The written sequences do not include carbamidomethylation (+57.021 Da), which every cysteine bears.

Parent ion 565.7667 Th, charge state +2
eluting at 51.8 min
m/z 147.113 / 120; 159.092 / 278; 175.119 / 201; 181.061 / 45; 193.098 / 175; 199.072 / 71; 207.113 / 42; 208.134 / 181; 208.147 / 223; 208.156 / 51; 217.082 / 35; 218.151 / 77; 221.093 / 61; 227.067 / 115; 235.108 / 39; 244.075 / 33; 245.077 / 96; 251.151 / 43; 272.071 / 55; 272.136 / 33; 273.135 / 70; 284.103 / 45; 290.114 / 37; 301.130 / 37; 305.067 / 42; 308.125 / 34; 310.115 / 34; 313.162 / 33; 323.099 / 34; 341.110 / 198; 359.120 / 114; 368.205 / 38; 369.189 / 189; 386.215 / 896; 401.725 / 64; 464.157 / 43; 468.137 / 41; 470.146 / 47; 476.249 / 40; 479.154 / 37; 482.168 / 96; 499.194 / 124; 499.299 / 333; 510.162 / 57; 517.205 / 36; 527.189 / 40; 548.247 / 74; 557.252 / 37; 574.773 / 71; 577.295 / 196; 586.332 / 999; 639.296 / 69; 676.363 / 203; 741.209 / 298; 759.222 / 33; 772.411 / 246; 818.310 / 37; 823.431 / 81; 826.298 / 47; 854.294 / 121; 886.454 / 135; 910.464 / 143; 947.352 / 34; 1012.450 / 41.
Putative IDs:
  EDNWSLPNR, probability 0.99
PTMs: none | Precursor error: +3.2 ppm | Share of listed intensity explained: 54% | Backbone bonds with an ion: 6 of 8 | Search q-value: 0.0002 | Source protein: Phospholipid transfer protein (Pltp, P55065) | Measured neutral mass: 1129.519 Da
Peaks accounted for: {"159.092": "Imm-W", "175.119": "y1", "217.082": "a2", "227.067": "b2-18", "245.077": "b2", "272.136": "y2-17", "273.135": "internal-NW-28", "301.130": "internal-NW", "341.110": "b3-18", "359.120": "b3", "368.205": "y3-18", "369.189": "y3-17", "386.215": "y3", "499.299": "y4", "527.189": "b4-18", "557.252": "precursor-17^2", "586.332": "y5", "772.411": "y6", "886.454": "y7"}

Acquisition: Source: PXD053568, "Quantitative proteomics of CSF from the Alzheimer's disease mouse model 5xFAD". Organism of origin: Mus musculus. Sample conditions: material: cerebrospinal fluid. Proteins were digested with trypsin. MS instrument: Q Exactive HF | fragmentation: HCD.